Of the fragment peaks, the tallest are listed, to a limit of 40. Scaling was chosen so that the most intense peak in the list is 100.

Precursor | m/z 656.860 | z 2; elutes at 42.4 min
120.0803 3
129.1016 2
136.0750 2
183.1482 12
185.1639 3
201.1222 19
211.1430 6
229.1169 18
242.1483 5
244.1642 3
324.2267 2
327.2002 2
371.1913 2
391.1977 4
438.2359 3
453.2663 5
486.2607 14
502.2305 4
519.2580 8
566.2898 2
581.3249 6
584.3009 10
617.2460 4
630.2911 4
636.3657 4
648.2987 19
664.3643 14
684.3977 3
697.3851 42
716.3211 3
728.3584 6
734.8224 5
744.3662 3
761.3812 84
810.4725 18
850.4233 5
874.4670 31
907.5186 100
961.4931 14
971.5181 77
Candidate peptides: {"DLLPILEQM[Oxidation]PK": "99%"}
Modifications: oxidation on M9
Molecular formula: C59H101N13O18S
Calculated monoisotopic mass: 1311.7108 Da
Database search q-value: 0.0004
Neutral mass: 1311.705 Da
Stretches of unproven order: D1-L2, P10-K11
Explained peaks:
y2 244.1642
y3 391.1977
y4 519.2580
y5 648.2987
y6 761.3812
y7 874.4670
y8 971.5181
y8++ 486.2607
b2 229.1169
y1-H2O 129.1016
y3-CH4SO 327.2002
y4-NH3 502.2305
y5-CH4SO 584.3009
y5-H2O 630.2911
y6-CH4SO 697.3851
y7-CH4SO 810.4725
y8-CH4SO 907.5186
a2 201.1222
int LP-CO 183.1482
int LP 211.1430
int LLP 324.2267
int LEQ 371.1913
int PILE 453.2663
int PILEQ 581.3249
int PILEQM[Oxidation] 728.3584

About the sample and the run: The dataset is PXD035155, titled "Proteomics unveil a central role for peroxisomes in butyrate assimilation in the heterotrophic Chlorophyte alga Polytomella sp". Derived from Polytomella sp. SAG 198.80. Recorded for this sample: strain: SAG 198.80; material: cells; medium: HAP medium with acetate (1 gC/L); time: exponential growth phase. Proteins were digested with trypsin. Which instrument? Q Exactive HF.